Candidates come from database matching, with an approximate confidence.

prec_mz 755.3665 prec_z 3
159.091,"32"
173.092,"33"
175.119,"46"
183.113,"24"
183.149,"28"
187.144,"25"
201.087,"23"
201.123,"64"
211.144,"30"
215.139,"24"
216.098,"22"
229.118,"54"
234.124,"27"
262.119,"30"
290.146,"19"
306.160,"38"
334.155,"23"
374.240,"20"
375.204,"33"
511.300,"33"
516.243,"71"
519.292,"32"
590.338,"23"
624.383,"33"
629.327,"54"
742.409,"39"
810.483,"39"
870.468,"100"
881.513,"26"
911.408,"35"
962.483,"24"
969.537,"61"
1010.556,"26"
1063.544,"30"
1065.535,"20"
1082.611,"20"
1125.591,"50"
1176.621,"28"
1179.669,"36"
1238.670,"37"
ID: AEDM(ox)AN(deam)LTYLN(deam)EASVLHNLK - 70% / AEDM(ox)ANLTYLN(deam)EASVLHNLK isolated at M+1 - 15% / another sequence or form - 15%
A deamidated peptide is hard to tell from a heavier isotope of the unmodified one.
Fragment annotation (top candidate): 374.240 [y_3+] | 511.300 [y_4+] | 624.383 [y_5+] | 810.483 [y_7+] | 881.513 [y_8+] | 1010.556 [y_9+] | 1125.591 [y_10+] | 1238.670 [y_11+] | 201.087 [b_2+] | 173.092 [a_2+]

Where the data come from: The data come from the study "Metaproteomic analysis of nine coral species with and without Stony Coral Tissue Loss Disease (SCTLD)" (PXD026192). Enzyme used for proteolysis: trypsin. The experiment used Orbitrap Fusion Lumos as its mass spectrometer.